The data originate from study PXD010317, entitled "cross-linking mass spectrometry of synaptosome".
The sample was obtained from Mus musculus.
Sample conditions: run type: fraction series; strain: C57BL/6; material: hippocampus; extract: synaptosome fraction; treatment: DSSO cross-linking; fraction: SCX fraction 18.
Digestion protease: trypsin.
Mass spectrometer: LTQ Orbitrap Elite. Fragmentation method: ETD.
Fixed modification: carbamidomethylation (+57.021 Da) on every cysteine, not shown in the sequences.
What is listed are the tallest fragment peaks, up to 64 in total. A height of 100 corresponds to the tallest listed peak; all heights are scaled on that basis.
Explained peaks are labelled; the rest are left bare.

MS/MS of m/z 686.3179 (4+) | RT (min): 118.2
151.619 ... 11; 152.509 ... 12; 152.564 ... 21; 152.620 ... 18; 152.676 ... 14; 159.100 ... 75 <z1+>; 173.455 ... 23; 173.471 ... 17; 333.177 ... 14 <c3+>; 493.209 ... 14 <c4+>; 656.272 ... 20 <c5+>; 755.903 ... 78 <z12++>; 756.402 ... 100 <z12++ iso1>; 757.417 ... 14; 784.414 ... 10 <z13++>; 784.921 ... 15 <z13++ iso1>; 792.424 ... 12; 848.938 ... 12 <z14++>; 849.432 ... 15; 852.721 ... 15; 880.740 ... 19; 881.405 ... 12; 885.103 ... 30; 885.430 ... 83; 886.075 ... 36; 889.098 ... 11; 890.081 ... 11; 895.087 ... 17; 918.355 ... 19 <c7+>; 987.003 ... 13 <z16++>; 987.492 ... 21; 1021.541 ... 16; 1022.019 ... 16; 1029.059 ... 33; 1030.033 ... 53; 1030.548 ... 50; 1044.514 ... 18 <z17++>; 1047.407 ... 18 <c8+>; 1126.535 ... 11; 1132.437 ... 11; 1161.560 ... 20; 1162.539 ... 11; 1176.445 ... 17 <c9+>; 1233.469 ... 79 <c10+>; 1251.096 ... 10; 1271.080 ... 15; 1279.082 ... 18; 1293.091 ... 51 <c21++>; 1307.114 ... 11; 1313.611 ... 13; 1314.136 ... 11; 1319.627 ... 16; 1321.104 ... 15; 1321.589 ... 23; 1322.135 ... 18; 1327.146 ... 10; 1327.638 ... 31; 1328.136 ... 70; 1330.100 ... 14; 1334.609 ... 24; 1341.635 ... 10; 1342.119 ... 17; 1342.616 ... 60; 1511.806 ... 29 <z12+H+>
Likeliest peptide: SVECYDFEEGRWDQIAELPSRR
Posterior probability: 90%
Mods: only the fixed ones
Chemical formula: C118H176N34O40S
Theoretical neutral mass: 2741.2504 Da
Precursor mass error: -2.9 ppm
Species: Mus musculus
Measured neutral mass: 2741.242 Da
Order taken from the database: S1-E3, R11-R21